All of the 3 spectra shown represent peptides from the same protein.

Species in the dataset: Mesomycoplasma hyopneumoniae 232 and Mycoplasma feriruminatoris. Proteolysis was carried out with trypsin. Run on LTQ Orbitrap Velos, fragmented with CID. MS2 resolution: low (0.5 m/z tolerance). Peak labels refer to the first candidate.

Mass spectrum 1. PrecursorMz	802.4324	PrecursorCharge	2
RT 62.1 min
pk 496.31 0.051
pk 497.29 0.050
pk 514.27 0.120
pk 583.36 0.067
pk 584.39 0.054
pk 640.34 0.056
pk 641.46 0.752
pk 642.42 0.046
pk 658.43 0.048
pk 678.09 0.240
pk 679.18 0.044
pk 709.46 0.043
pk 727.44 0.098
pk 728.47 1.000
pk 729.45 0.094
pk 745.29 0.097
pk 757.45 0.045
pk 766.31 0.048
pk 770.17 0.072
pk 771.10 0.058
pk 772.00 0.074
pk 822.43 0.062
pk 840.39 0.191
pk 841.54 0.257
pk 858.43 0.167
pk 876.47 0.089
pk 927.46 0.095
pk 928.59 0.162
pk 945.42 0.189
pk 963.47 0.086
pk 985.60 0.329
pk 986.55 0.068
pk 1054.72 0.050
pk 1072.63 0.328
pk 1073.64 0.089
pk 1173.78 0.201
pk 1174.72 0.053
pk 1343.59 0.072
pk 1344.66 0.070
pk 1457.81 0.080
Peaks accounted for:
- b5-H2O, 514.27
- y6, 641.46
- y6 iso1, 642.42
- b7-H2O, 658.43
- y7, 728.47
- y7 iso1, 729.45
- b8-H2O, 745.29
- y8, 841.54
- b9-H2O, 858.43
- b9, 876.47
- y9, 928.59
- b10-H2O, 945.42
- b10, 963.47
- y10, 985.60
- y10 iso1, 986.55
- y11-H2O, 1054.72
- y11, 1072.63
- y11 iso1, 1073.64
- y12, 1173.78
- y12 iso1, 1174.72
- b14, 1344.66
Match: ETSLTSGSISPGQVIK
Confidence: 99%

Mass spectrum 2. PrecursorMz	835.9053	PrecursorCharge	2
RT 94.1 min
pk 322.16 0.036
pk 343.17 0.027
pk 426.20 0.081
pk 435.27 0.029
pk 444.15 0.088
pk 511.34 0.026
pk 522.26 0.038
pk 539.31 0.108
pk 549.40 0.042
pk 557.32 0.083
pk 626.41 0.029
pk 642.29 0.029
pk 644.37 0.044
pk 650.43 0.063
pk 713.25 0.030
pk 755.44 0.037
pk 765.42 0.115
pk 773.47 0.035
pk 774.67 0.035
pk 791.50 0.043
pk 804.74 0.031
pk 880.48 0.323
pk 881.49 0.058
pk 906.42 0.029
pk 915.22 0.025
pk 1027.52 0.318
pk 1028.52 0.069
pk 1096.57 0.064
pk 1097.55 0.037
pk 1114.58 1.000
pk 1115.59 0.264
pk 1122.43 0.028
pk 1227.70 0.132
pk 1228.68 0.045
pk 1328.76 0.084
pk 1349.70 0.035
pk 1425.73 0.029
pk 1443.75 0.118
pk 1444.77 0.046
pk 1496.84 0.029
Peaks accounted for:
- y2, 322.16
- b3, 343.17
- b4-H2O, 426.20
- y3, 435.27
- b4, 444.15
- b5-H2O, 539.31
- y4, 549.40
- b5, 557.32
- b6-H2O, 626.41
- b6, 644.37
- y5, 650.43
- y6, 765.42
- b7-H2O, 773.47
- b7, 791.50
- y7, 880.48
- y7 iso1, 881.49
- b8, 906.42
- y8, 1027.52
- y8 iso1, 1028.52
- y9-H2O, 1096.57
- y9, 1114.58
- y9 iso1, 1115.59
- b10, 1122.43
- y10, 1227.70
- y10 iso1, 1228.68
- y11, 1328.76
- b12, 1349.70
- y12-H2O, 1425.73
- y12, 1443.75
- y12 iso1, 1444.77
- b13, 1496.84
Match: NLDTISFDDTNLFR
Confidence: 99%

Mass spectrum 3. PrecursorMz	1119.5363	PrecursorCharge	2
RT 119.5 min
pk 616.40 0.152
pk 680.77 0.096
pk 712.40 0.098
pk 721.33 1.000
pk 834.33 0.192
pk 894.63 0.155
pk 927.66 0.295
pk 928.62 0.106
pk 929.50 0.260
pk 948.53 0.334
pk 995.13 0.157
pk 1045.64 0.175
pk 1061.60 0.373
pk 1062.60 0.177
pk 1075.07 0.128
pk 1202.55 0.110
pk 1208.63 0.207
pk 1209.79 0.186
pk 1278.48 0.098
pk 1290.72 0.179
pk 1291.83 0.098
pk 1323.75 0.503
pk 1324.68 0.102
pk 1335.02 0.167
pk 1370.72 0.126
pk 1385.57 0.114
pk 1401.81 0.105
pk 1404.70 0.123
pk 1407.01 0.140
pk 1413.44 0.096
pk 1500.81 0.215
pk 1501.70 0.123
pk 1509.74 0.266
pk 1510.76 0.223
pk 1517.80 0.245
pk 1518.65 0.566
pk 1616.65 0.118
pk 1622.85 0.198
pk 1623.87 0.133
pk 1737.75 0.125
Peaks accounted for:
- b6, 616.40
- b7-NH3, 712.40
- y6, 721.33
- y7, 834.33
- y8, 948.53
- y9, 1061.60
- y9 iso1, 1062.60
- y10, 1208.63
- y10 iso1, 1209.79
- b11, 1290.72
- b11 iso1, 1291.83
- y11, 1323.75
- y11 iso1, 1324.68
- b12, 1404.70
- b13-NH3, 1500.81
- b13-NH3 iso1, 1501.70
- y12, 1509.74
- y12 iso1, 1510.76
- b13, 1517.80
- y13, 1622.85
- y13 iso1, 1623.87
- y14, 1737.75
Match: LDSNADIWDFLNLPSNFEK
Confidence: 99%

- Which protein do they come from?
  DUF31 domain-containing protein (mhp244, Q601F8, Mesomycoplasma hyopneumoniae).

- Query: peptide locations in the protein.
  LDSNADIWDFLNLPSNFEK (249-267), ETSLTSGSISPGQVIK (426-441), NLDTISFDDTNLFR (674-687).

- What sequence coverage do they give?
  49/983 residues (5%).